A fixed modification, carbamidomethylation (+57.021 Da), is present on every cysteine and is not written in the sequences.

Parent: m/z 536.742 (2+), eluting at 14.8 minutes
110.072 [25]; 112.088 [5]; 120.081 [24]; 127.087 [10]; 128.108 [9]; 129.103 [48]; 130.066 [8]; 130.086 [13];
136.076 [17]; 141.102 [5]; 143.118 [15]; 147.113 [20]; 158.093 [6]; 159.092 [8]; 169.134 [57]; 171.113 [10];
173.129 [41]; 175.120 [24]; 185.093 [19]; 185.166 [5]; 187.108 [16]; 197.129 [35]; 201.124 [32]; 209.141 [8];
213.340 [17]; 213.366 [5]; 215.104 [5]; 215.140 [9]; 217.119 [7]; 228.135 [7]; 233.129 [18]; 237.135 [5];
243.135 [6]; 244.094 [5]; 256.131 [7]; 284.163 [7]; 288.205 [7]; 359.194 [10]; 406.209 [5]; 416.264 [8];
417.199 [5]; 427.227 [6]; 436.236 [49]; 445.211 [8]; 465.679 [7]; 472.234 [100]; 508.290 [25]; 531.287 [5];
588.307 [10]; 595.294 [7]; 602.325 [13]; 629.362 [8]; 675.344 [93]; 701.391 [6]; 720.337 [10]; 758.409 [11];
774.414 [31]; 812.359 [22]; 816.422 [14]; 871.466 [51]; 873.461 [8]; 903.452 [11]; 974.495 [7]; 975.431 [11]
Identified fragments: y(1) 147.113, y(3) 406.209, y(6) 812.359, y(7) 975.431, y(1)-H2O 129.103, y(1)-NH3 130.086, a(2) 233.129, Imm-Y 136.076
Putative IDs: {"PYYENCVK": "70%"}

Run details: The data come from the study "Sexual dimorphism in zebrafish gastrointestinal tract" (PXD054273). Species: Danio rerio. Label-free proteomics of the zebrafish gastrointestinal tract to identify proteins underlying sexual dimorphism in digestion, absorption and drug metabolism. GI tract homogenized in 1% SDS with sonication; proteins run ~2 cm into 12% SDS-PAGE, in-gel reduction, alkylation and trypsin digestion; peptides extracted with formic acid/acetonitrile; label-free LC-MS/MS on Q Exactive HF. Sample conditions: material: gastrointestinal tract. Cleavage enzyme: trypsin. Peptides were fragmented with HCD and the spectra were recorded on Q Exactive HF.